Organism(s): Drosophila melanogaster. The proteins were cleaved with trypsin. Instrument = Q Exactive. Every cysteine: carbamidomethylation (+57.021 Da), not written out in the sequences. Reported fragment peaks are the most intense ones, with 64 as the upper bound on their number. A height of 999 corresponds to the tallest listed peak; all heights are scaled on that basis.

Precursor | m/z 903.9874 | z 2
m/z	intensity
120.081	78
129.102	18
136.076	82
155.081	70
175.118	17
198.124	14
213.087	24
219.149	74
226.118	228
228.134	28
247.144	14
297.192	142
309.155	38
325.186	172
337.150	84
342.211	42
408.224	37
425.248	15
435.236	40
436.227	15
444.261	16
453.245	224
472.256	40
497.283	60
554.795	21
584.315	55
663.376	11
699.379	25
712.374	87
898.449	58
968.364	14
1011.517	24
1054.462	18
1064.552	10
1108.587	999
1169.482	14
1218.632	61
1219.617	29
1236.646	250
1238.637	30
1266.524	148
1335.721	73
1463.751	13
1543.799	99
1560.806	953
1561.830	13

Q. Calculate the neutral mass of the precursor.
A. 1805.960 Da, i.e. (m/z − 1.00728) × 2.

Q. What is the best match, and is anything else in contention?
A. FVPGAVQPLWQSPAGPR
Probability correct: 99%

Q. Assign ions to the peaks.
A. y10 at 1108.587; y15 at 1560.806; y11 at 1236.646; int QP at 226.118; int PGAVQ at 453.245; int VQP at 325.186; y15-NH3 at 1543.799; y7 at 712.374; imm F at 120.081; a2 at 219.149; y12 at 1335.721; int PG at 155.081; y11-H2O at 1218.632; y5 at 497.283; y8 at 898.449; y6 at 584.315; b5 at 472.256; y11-NH3 at 1219.617; int VQ at 228.134; b7 at 699.379; y10++ at 554.795; y1 at 175.118; a5 at 444.261; int QP-CO at 198.124; b2 at 247.144; y14 at 1463.751

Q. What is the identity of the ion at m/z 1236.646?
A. The signal at m/z 1236.646 is annotated y11: the last 11 residues (QPLWQSPAGPR), charge 1+.

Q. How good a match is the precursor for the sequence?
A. m/z (calc) = 903.9861; error = +1.4 ppm.

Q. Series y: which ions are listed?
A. y1, y5, y6, y7, y8, y10, y11, y12, y14 and y15.